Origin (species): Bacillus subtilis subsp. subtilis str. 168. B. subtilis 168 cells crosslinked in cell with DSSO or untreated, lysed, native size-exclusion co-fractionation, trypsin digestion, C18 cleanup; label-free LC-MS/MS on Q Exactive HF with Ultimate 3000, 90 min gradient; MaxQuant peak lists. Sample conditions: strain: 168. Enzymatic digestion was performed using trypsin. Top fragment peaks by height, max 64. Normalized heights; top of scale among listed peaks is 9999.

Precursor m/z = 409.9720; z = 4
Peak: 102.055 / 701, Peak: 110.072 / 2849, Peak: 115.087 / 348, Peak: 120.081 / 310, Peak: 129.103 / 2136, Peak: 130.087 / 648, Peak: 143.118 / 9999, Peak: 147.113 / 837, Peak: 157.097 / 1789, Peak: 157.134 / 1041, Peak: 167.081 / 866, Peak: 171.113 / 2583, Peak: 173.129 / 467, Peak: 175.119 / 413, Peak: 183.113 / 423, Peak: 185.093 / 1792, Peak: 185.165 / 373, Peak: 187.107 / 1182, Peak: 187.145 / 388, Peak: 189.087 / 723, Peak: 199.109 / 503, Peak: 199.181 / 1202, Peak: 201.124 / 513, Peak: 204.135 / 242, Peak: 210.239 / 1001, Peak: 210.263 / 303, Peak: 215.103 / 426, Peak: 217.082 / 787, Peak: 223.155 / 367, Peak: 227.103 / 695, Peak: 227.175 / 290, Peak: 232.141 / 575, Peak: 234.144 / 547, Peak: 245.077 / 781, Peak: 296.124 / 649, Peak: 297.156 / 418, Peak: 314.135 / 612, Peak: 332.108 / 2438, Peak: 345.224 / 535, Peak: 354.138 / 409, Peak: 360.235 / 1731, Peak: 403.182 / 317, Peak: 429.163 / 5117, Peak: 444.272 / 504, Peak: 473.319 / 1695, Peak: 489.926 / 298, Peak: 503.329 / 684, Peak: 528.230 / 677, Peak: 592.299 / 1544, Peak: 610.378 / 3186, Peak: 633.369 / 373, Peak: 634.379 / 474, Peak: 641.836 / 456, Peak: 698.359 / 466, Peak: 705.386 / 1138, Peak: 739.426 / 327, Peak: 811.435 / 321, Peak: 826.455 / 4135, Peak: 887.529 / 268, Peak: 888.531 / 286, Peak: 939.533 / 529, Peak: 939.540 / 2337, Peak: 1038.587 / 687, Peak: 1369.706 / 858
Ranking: {"AVPSEDVLSEHLGRK": "firm"}
Modified residues: none | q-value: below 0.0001 | Protein: DNA polymerase I (polA, O34996) | Measured neutral mass: 1635.859 Da | Residues whose order the peaks leave open: A1-V2, E5-D6, G13-R14
Fragment matches:
147.113,y1 +K
360.235,y3 +GR
473.319,y4 +L
610.378,y5 +H
204.135,y5^3
739.426,y6 +E
826.455,y7 +S
939.540,y8 +L
1038.587,y9 +V
641.836,y11^2 +ED
1369.706,y12 +S
171.113,b2 +AV
811.435,b8
129.103,y1-18
130.087,y1-17
143.118,a2
157.097,internal-PS-28
167.081,internal-PS-18
173.129,internal-LS-28
183.113,internal-LS-18
185.093,internal-PS
187.107,internal-DV-28
189.087,internal-SE-28
201.124,internal-LS
215.103,internal-DV
217.082,internal-SE
245.077,internal-ED
296.124,internal-PSE-18
314.135,internal-PSE
332.108,internal-SED
354.138,internal-SEH
429.163,internal-PSED
528.230,internal-PSEDV
102.055,E immonium
110.072,H immonium